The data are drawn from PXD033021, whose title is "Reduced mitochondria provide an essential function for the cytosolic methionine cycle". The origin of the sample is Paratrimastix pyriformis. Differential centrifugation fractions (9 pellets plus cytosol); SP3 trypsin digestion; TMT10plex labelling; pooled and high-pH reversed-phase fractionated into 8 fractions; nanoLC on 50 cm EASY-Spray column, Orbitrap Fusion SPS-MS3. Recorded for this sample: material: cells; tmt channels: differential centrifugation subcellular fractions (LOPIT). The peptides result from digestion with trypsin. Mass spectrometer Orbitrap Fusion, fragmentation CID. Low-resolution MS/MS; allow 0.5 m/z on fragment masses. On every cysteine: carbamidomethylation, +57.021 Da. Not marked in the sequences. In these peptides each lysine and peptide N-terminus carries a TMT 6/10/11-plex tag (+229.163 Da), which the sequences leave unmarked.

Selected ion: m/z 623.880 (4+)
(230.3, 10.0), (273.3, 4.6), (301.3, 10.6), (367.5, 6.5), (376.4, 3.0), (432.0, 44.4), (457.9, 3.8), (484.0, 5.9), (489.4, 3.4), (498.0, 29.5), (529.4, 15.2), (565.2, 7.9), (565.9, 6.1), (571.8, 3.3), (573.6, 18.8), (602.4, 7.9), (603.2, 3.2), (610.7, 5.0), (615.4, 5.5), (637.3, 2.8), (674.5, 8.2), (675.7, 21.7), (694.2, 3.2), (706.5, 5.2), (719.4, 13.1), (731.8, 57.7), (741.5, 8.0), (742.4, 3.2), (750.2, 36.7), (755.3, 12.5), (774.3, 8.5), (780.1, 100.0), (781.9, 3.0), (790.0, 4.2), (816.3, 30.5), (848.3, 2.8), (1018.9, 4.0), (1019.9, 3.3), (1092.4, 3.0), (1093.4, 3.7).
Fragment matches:
* 273.3 = a1
* 301.3 = b1
* 367.5 = y2(2+)
* 376.4 = y1
* 432.0 = y3(2+)
* 498.0 = b6(2+)
* 573.6 = y6(2+)
* 610.7 = b8(2+)
* 674.5 = b9(2+)
* 675.7 = y12(3+)
* 731.8 = y14(3+)
* 750.2 = y9(2+)
* 816.3 = b12(2+)
Peptide call: APAPAKPQQPADEKK
Estimated confidence: high
Modifications: only the fixed ones; Intensity explained: 52%; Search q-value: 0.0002; Protein: RNA helicase (PAPYR_24, A0ABQ8UVD2); Position in protein: 489-503; Protein's organism: Paratrimastix pyriformis